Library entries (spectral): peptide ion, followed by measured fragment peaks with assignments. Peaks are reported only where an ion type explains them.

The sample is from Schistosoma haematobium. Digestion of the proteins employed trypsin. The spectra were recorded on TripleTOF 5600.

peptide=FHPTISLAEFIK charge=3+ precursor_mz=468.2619
86.096: 424 immonium L/I
110.072: 262 immonium H
120.081: 137 immonium F
129.102: 80 y1-H2O
147.111: 91 y1
199.104: 151 int. PT
201.089: 186 int. AE
242.184: 76 y2-H2O
257.136: 91 a2
260.202: 76 y2
277.118: 151 int. EF
285.134: 773 b2
348.152: 156 int. AEF
407.256: 212 y3
465.220: 121 b4-H2O
483.234: 227 b4
518.305: 91 y4-H2O
519.296: 76 y4-NH3
536.304: 277 y4
568.325: 65 a5
578.300: 95 b5-H2O
596.325: 175 b5
607.349: 1000 y5
608.361: 364 y5 isotope
665.343: 409 b6-H2O
683.353: 348 b6
720.430: 458 y6
778.428: 76 b7-H2O
796.433: 121 b7
807.464: 258 y7
996.485: 34 b9
Reliability: 0.99

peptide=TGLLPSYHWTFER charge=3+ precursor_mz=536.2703
86.098: 211 immonium L/I
110.074: 92 immonium H
131.080: 58 a2
159.082: 48 b2
175.120: 64 y1
185.093: 85 int. PS
244.159: 37 a3
272.159: 317 b3
324.147: 58 int. HW
388.163: 48 int. SYH
451.238: 106 y3
552.281: 239 y4
563.256: 55 y8++
668.327: 156 y10++
738.360: 257 y5
875.416: 258 y6
1038.489: 39 y7
1107.509: 64 y8-H2O
1125.514: 110 y8
1204.566: 92 y9-H2O
1222.565: 1000 y9
1448.747: 113 y11
1505.767: 85 y12
Reliability: 0.99